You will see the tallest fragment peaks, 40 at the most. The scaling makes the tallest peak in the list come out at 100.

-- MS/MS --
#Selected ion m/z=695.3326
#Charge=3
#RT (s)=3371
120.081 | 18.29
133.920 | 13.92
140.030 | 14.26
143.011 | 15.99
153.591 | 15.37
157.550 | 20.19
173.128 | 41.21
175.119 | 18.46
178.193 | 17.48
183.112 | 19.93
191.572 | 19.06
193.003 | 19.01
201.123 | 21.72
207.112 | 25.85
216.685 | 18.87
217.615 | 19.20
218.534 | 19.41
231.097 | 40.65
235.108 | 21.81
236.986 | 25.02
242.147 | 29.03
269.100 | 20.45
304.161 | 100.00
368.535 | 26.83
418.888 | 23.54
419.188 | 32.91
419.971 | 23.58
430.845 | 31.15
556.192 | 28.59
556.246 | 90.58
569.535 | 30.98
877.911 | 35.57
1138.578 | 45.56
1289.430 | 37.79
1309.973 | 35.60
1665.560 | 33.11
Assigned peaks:
y1+ +R	175.12
y2+ +E	304.16
y3+ +D	419.19
y4+ +H	556.25
y10+	1138.58
y15++	877.91
b2+ +VT	201.12
b2-H2O+	183.11
a2+	173.13
Assignment: VTEEQETEGLDLALHDER 0.90
PTMs: none; Molecular formula: C86H138N24O36; Intensity explained: 39%; Bonds covered: 7 of 17; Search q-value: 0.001; From protein: Ammonium transporter (THSYN_00360, A0A2K8U1W6); Observed mass: 2082.976 Da; Order taken from the database: V1-T2, E4-E8, G9-L14

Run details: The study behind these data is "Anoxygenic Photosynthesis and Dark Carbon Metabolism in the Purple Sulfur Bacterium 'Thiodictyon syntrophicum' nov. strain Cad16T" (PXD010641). The sample was prepared from Candidatus Thiodictyon syntrophicum str. Cad16. Conditions of this sample: strain: Cad16T; genome: GCA_002813775.1; material: cells from in situ dialysis bag culture; medium: autotrophic Pfennig's medium II; setting: Lake Cadagno chemocline, in situ. Protease for the digest: trypsin. Mass spectrometer Q Exactive, fragmentation HCD.